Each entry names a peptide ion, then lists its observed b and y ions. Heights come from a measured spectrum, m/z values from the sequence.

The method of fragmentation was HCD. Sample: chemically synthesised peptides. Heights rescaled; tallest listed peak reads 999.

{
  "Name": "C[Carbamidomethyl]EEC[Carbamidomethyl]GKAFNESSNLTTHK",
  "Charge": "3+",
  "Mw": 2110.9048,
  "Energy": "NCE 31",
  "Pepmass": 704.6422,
  "msms": [[147.113,146,"y1"],[284.172,307,"y2"],[290.081,821,"b2"],[385.219,154,"y3"],[419.123,427,"b3"],[444.233,76,"y8²⁺"],[486.267,395,"y4"],[565.775,75,"y10²⁺"],[579.154,135,"b4"],[599.351,154,"y5"],[613.234,74,"b10²⁺"],[713.394,281,"y6"],[738.876,44,"y13²⁺"],[767.386,342,"y14²⁺"],[800.426,521,"y7"],[835.307,143,"b7"],[847.402,640,"y15²⁺"],[887.458,814,"y8"],[911.923,999,"y16²⁺"],[976.444,308,"y17²⁺"],[982.376,195,"b8"],[1016.501,303,"y9"],[1130.544,183,"y10"],[1277.612,134,"y11"],[1348.649,145,"y12"]]
}

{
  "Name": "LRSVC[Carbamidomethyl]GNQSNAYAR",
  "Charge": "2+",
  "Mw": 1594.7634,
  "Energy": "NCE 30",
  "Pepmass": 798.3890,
  "msms": [[175.119,999,"y1"],[246.156,124,"y2"],[270.192,325,"b2"],[357.224,75,"b3"],[409.219,128,"y3"],[456.293,75,"b4"],[480.257,170,"y4"],[558.764,93,"b10²⁺"],[594.283,544,"b11²⁺"],[681.331,275,"y6"],[809.390,146,"y7"],[915.447,255,"b8"],[980.454,443,"y9"],[1116.521,119,"b10"],[1140.485,658,"y10"],[1187.559,307,"b11"],[1239.553,238,"y11"],[1326.586,699,"y12"],[1350.622,167,"b12"],[1421.659,491,"b13"]]
}

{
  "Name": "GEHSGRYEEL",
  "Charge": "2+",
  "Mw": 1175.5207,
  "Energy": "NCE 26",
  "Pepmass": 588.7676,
  "msms": [[132.102,43,"y1"],[187.071,39,"b2"],[261.145,19,"y2"],[324.130,247,"b3"],[411.162,96,"b4"],[458.699,167,"b8²⁺"],[495.736,999,"y8²⁺"],[523.220,531,"b9²⁺"],[560.257,75,"y9²⁺"],[624.285,43,"b6"],[766.373,216,"y6"],[787.348,43,"b7"],[853.405,578,"y7"],[916.391,98,"b8"],[990.464,105,"y8"],[1045.433,65,"b9"]]
}

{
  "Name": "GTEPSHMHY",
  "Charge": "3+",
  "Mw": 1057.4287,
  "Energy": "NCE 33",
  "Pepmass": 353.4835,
  "msms": [[159.076,249,"b2"],[182.081,471,"y1"],[294.123,239,"y4²⁺"],[305.135,33,"b6²⁺"],[319.140,999,"y2"],[386.166,355,"y6²⁺"],[450.181,400,"y3"],[587.240,149,"y4"],[674.271,458,"y5"],[771.324,52,"y6"]]
}

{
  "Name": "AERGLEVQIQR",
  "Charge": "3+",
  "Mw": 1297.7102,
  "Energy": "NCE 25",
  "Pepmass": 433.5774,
  "msms": [[175.119,102,"y1"],[201.087,15,"b2"],[208.634,37,"y3²⁺"],[264.150,19,"b5²⁺"],[272.664,48,"y4²⁺"],[303.178,257,"y2"],[322.198,52,"y5²⁺"],[328.672,130,"b6²⁺"],[357.188,12,"b3"],[378.206,84,"b7²⁺"],[386.719,39,"y6²⁺"],[414.210,10,"b4"],[416.262,743,"y3"],[442.235,37,"b8²⁺"],[527.294,499,"b5"],[544.320,737,"y4"],[549.823,35,"y9²⁺"],[614.344,24,"y10²⁺"],[643.389,160,"y5"],[656.336,999,"b6"],[755.405,290,"b7"],[772.431,35,"y6"],[883.463,116,"b8"],[996.547,6,"b9"]]
}

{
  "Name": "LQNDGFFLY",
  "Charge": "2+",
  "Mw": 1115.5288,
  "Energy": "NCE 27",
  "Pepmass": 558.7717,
  "msms": [[182.081,999,"y1"],[242.150,58,"b2"],[295.165,307,"y2"],[675.310,238,"b6"],[822.378,335,"b7"]]
}

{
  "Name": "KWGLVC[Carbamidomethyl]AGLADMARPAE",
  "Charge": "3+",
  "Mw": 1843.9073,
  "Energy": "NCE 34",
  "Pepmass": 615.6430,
  "msms": [[148.060,530,"y1"],[219.098,43,"y2"],[292.681,13,"b5²⁺"],[315.182,36,"b2"],[316.150,274,"y3"],[337.668,41,"y6²⁺"],[372.203,12,"b3"],[372.697,69,"b6²⁺"],[408.215,34,"b7²⁺"],[436.726,49,"b8²⁺"],[472.251,220,"y4"],[485.287,154,"b4"],[493.268,15,"b9²⁺"],[543.289,671,"y5"],[584.355,207,"b5"],[674.329,663,"y6"],[687.339,27,"b13²⁺"],[744.386,142,"b6"],[765.389,66,"b14²⁺"],[789.356,999,"y7"],[815.423,65,"b7"],[849.434,20,"b16²⁺"],[860.393,811,"y8"],[872.445,562,"b8"],[973.477,67,"y9"],[985.529,150,"b9"],[1030.499,104,"y10"],[1056.566,26,"b10"],[1101.536,51,"y11"],[1171.593,79,"b11"]]
}